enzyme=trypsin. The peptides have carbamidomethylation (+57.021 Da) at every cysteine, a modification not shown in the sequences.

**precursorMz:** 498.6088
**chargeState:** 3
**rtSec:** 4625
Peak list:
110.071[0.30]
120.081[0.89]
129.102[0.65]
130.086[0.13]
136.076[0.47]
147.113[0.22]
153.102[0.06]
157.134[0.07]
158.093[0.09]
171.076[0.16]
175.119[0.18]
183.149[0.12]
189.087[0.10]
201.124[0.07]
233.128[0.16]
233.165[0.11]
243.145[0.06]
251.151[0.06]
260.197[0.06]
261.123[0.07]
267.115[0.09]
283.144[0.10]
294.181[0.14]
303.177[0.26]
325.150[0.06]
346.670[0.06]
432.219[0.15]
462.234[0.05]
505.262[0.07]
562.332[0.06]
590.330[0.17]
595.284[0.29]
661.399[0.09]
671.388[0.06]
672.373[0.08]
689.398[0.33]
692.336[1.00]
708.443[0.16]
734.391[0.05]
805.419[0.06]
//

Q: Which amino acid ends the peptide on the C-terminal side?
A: Arginine, written R.

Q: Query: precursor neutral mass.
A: 1492.805 Da; that is (m/z − 1.00728) times 3.

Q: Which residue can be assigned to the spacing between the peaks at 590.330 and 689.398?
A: The two peaks differ by 99.068; this matches valine (V), residue mass 99.068.

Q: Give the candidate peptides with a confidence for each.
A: KNSLFVLPYEQR 99%

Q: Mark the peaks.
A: 175.119 [y1], 303.177 [y2], 432.219 [y3], 595.284 [y4], 692.336 [y5], 346.670 [y5^2], 805.419 [y6], 243.145 [b2], 590.330 [b5], 689.398 [b6], 158.093 [y1-NH3], 671.388 [b6-H2O], 672.373 [b6-NH3], 562.332 [a5], 661.399 [a6], 201.124 [internal SL], 233.128 [internal PY-CO], 261.123 [internal PY], 462.234 [internal NSLF], 120.081 [immonium F], 136.076 [immonium Y]